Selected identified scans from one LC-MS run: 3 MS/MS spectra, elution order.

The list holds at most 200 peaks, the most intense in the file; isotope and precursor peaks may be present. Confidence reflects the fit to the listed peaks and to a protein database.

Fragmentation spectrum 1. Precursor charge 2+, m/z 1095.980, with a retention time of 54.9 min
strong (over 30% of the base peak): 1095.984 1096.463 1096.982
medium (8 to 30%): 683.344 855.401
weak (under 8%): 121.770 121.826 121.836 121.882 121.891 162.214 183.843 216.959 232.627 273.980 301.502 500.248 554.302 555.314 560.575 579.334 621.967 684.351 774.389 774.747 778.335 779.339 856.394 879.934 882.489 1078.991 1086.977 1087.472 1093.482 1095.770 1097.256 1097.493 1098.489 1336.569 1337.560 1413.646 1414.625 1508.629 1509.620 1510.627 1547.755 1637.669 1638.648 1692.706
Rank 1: VREDYDSVEQDGDEPGPQR, strong
Chemical formula: C89H135N27O38; Calculated mass: 2189.9461 Da; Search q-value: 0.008; Observed mass: 2189.945 Da
Explained peaks:
b4+: 500.248
y5+: 554.302
y6+: 683.344
y6+ isotope: 684.351
b6+: 778.335
b6+ isotope: 779.339
y8+: 855.401
precursor-H2O++: 1086.977
precursor-NH3++: 1087.472
b9+: 1093.482
precursor++: 1095.984
b11+: 1336.569
y13+: 1413.646
b13+: 1508.629
b13+ isotope: 1509.620
b13+ 2nd isotope: 1510.627
b14+: 1637.669

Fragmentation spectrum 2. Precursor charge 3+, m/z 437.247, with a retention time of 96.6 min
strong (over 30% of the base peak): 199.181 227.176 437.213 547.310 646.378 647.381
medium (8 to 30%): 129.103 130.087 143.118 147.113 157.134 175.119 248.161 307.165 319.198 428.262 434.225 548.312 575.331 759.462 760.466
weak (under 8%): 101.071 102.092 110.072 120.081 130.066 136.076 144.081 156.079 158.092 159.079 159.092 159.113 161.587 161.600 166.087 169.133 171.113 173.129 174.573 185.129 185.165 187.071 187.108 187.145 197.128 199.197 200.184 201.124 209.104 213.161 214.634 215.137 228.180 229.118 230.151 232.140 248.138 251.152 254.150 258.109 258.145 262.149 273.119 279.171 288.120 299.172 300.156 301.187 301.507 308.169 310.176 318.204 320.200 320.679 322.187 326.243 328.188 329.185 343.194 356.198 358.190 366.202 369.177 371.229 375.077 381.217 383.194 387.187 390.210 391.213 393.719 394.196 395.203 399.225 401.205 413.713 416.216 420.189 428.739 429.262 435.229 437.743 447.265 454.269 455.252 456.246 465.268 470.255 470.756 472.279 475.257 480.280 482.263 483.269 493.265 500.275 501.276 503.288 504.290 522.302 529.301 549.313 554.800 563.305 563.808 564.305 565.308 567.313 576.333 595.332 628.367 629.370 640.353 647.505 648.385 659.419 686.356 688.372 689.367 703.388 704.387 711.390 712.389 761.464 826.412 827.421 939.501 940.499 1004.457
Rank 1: ALSVLDAHLQSR, strong
Chemical formula: C56H96N18O18; Calculated mass: 1308.7150 Da; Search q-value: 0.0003; Observed mass: 1308.719 Da
Explained peaks:
immonium Q: 101.071
immonium H: 110.072
a2+: 157.134
y1-NH3+: 158.092
y1+: 175.119
b2+: 185.129
b3-H2O+: 254.150
y2+: 262.149
y5++: 320.679
y6++: 356.198
b4+: 371.229
y3+: 390.210
y3+ isotope: 391.213
y7++: 413.713
y8++: 470.255
y8++ isotope: 470.756
y10++: 563.305
y10++ isotope: 563.808
y5+: 640.353
y6+: 711.390
y6+ isotope: 712.389
y7+: 826.412
y7+ isotope: 827.421
y8+: 939.501
y8+ isotope: 940.499

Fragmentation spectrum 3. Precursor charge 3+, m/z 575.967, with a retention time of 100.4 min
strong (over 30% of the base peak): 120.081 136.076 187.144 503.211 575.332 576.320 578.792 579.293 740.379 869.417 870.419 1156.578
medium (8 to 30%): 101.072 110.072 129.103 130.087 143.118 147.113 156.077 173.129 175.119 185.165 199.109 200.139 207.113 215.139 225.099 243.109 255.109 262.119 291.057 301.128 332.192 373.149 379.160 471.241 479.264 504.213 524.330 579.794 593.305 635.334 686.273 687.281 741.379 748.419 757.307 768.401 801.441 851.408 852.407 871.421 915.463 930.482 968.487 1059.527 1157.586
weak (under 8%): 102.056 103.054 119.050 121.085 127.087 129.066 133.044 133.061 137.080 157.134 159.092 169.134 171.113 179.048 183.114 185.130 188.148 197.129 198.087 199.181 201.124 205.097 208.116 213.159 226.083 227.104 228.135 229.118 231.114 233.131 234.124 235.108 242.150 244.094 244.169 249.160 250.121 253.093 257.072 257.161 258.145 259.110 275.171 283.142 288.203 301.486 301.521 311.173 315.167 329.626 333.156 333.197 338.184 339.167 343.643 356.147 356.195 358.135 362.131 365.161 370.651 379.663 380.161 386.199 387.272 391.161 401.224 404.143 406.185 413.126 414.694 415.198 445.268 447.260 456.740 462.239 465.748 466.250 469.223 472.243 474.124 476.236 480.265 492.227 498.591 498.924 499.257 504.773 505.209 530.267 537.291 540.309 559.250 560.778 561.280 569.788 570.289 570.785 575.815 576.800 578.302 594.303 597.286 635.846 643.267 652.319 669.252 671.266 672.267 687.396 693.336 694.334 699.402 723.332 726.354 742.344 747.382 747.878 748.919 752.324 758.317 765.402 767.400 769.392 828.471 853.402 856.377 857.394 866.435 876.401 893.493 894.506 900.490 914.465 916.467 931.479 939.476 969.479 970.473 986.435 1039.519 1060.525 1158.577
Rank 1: TLQNLPEENYHVLR, very strong
Chemical formula: C76H120N22O24; Calculated mass: 1724.8846 Da; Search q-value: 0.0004; Observed mass: 1724.879 Da
Explained peaks:
immonium Q: 101.072
immonium E: 102.056
immonium H: 110.072
immonium Y: 136.076
immonium Y isotope: 137.080
y1+: 175.119
a2+: 187.144
a2+ isotope: 188.148
b2-H2O+: 197.129
b2+: 215.139
y2+: 288.203
int PEE: 356.147
int LQN: 356.195
y3+: 387.272
y6++: 401.224
y7-H2O++: 456.740
y7++: 465.748
y4+: 524.330
y8++: 530.267
y9-H2O++: 569.788
precursor-NH3+++: 570.289
y9++: 578.792
y9++ isotope: 579.293
y9++ 2nd isotope: 579.794
y10++: 635.334
y5+: 687.396
y12-H2O++: 747.382
y12-NH3++: 747.878
y6+: 801.441
y7+: 930.482
y7+ isotope: 931.479
b9+: 1039.519
y8+: 1059.527
y8+ isotope: 1060.525
y9+: 1156.578
y9+ isotope: 1157.586

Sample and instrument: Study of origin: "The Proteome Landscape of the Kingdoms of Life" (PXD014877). The sample: organism: Gallus gallus; fraction: high-pH fraction 7. Digestion: trypsin. MS instrument: Q Exactive | fragmentation: HCD.